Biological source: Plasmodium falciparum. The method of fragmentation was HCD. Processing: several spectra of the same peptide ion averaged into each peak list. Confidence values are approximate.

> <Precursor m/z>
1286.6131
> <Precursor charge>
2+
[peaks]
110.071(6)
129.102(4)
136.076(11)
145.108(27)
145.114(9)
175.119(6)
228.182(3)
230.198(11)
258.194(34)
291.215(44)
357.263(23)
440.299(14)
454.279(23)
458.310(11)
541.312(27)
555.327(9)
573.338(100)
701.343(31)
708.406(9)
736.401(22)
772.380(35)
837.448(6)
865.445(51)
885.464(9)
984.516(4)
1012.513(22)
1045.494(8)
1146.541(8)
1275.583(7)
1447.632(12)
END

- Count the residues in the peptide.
  The peptide is 19 residues long.

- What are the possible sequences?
  1. [+144.1021]-LVTDYEFLGDETC[+57.0215]IAC[+57.0215]SYK[+144.1021] (0.99)

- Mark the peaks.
  m/z 291.22: y1
m/z 454.28: y2
m/z 541.31: y3
m/z 701.34: y4
m/z 772.38: y5
m/z 885.46: y6
m/z 1045.49: y7
m/z 1146.54: y8
m/z 1275.58: y9
m/z 1447.63: y11
m/z 258.19: b1
m/z 357.26: b2
m/z 458.31: b3
m/z 573.34: b4
m/z 736.40: b5
m/z 865.45: b6
m/z 1012.51: b7
m/z 440.30: b3-H2O
m/z 555.33: b4-H2O
m/z 230.20: a1
m/z 708.41: a5
m/z 837.45: a6
m/z 984.52: a7
m/z 136.08: immonium Y
m/z 145.11: tag ion

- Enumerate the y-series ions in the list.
  y1, y2, y3, y4, y5, y6, y7, y8, y9 and y11.

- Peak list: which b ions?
  b1, b2, b3, b4, b5, b6 and b7.

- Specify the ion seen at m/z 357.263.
  m/z 357.263 is b2: the first 2 residues (LV), charge 1+.